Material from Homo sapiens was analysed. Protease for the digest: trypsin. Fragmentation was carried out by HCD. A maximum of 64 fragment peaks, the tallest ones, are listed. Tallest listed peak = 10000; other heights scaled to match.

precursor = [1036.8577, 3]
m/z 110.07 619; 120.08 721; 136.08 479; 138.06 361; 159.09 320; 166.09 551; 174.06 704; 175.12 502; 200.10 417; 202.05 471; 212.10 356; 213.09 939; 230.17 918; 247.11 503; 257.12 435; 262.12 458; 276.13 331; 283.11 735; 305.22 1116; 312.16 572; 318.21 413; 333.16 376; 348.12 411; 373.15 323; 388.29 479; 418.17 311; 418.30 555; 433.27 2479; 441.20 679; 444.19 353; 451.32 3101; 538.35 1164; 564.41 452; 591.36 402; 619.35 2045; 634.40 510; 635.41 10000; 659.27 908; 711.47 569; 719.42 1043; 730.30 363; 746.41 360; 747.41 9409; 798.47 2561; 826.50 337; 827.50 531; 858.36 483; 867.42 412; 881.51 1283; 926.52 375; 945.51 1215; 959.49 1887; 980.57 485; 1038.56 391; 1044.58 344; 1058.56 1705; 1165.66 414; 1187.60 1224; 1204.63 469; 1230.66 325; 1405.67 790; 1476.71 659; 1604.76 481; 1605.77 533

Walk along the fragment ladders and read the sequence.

Since the precursor at m/z 1036.8577 has charge 3+, its neutral mass is 3107.551 Da.

The y series is read from the C-terminus and starts from water plus a proton (19.018):
y1 451.32: +432.30 = K(+304.21)
y2 538.35: +87.03 = S
y3 635.41: +97.06 = P
y4 798.47: +163.06 = Y
y5 945.51: +147.04 = M(+15.99)
y6 1044.58: +99.07 = V
Delta (MH+ - last y): 2063.98 = a gap, left open

b series, N-terminal residue first, counted from a proton (1.007):
b1 433.27: +432.26 = Q with the terminal +304.21
b2 619.35: +186.08 = W
b3 747.41: +128.06 = Q
b5 959.49: +212.08 = perhaps D + P (order unknown)
b6 1058.56: +99.07 = V
b7 1187.60: +129.04 = E
b? 1405.67: +218.07 = perhaps A + M(+15.99), or M + S (order unknown)
b? 1476.71: +71.04 = A
b? 1604.76: +128.05 = Q

Given the precursor mass, the b ion at 1604.76 and the y ion at 1044.58 break bonds that are 460.23 apart: a gap, left open

Result: (+304.21)-QWQ[gap 212.08]VE[gap 218.07]AQ[gap 460.23]VM(+15.99)YPSK(+304.21), incomplete where a mass is shown.

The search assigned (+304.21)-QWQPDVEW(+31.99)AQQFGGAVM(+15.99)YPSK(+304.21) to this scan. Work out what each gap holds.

212.08: PD, 212.080 by calculation
218.07: W(+31.99), 218.069 by calculation
460.23: QFGGA, 460.207 by calculation
Calculated mass 3107.531 Da; observed 3107.551 Da.

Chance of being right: 90%
Labelled peaks:
635.41 → y3
747.41 → b3
451.32 → y1
798.47 → y4
433.27 → b1
619.35 → b2
959.49 → b5
1058.56 → b6
881.51 → y5-CH4SO
1187.60 → b7
945.51 → y5
538.35 → y2
305.22 → whole tag
719.42 → a3
213.09 → int(PD)
659.27 → int(PDVEW(+31.99))
1405.67 → b8
120.08 → imm. F
441.20 → int(PDVE)
1476.71 → b9
312.16 → int(PDV)
1605.77 → b10 M+1
247.11 → int(VM(+15.99))
980.57 → y6-CH4SO
1604.76 → b10
136.08 → imm. Y
262.12 → int(FGG)
257.12 → int(QQ)
200.10 → int(AQ)
1165.66 → y9-CH4SO
318.21 → y3++
348.12 → int(EW(+31.99))
591.36 → a2
333.16 → int(QFG)
730.30 → int(PDVEW(+31.99)A)
1044.58 → y6
276.13 → int(QF)
159.09 → imm. W
418.17 → int(W(+31.99)AQ)